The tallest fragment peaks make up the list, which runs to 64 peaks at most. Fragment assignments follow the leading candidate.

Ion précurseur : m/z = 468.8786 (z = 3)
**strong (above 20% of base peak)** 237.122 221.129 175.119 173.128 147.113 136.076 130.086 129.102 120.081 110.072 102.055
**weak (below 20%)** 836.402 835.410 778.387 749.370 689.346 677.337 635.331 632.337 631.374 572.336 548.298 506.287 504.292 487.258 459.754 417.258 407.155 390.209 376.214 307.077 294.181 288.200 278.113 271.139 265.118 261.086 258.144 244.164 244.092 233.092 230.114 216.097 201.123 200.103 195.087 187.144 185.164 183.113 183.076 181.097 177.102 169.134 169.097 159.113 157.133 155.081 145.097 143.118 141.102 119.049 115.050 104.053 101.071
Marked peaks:
175.119: y1+
417.258: y2+
548.298: y3+
677.337: y4+
778.387: y5+
835.410: y6+
278.113: b2+
407.155: b3+
261.086: b2-NH3+
102.055: immonium E
104.053: immonium M
136.076: immonium Y
Rank 1: YNEYGTEMK(+114.04)R
Confidence: secure, 99%
Also possible: none found
Precursor error: +0.0 ppm | Explained intensity: 27% | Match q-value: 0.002 | Measured neutral mass: 1403.614 Da | Order not shown by the fragments: Y1-N2

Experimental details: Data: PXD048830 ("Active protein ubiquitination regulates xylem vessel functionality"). Sample organism: Arabidopsis thaliana. Sample conditions: material: seedling; treatment: dexamethasone (DEX); dose: 10 uM; time: 6 h; medium: Murashige and Skoog medium; extract: ubiquitin remnant (K-ε-GG) peptide immunoprecipitation. Digestion: trypsin. Mass spectrometer: Q Exactive Plus. Fragmentation method: HCD.